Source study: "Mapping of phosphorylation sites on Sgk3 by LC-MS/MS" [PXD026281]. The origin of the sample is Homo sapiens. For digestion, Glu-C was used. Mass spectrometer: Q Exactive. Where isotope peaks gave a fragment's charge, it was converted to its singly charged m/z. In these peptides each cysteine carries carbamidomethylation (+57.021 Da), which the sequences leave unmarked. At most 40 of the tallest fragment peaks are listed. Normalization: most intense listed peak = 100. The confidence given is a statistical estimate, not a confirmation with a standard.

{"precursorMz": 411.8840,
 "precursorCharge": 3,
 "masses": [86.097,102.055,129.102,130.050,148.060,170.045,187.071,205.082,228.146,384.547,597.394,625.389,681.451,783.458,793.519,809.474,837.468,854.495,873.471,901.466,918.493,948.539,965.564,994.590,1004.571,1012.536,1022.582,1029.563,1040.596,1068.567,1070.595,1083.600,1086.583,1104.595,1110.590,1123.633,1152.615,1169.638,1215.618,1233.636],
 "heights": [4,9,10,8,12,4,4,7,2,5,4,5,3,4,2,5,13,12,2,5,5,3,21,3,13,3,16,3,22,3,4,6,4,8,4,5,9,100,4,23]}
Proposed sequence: RAIQRM(+15.99)EKGE (confidence 99%)
Modifications: oxidation on M6
Molecular formula: C49H88N18O17S
Calculated mass: 1232.6296 Da
Cleavages seen: 5 of 9
Organism: Homo sapiens
Measured neutral mass: 1232.630 Da
Residues the ladder does not order: R1-A2, I3-R5, M6-E7
Annotation:
- 86.097: imm L/I
- 102.055: imm E
- 130.050: y1-H2O
- 148.060: y1
- 187.071: y2-H2O
- 205.082: y2
- 228.146: b2
- 597.394: a5
- 625.389: b5
- 837.468: b7-CH4SO
- 873.471: a7
- 901.466: b7
- 965.564: b8-CH4SO
- 1012.536: b8-NH3
- 1022.582: b9-CH4SO
- 1029.563: b8
- 1068.567: b9-H2O
- 1086.583: b9
- 1233.636: parent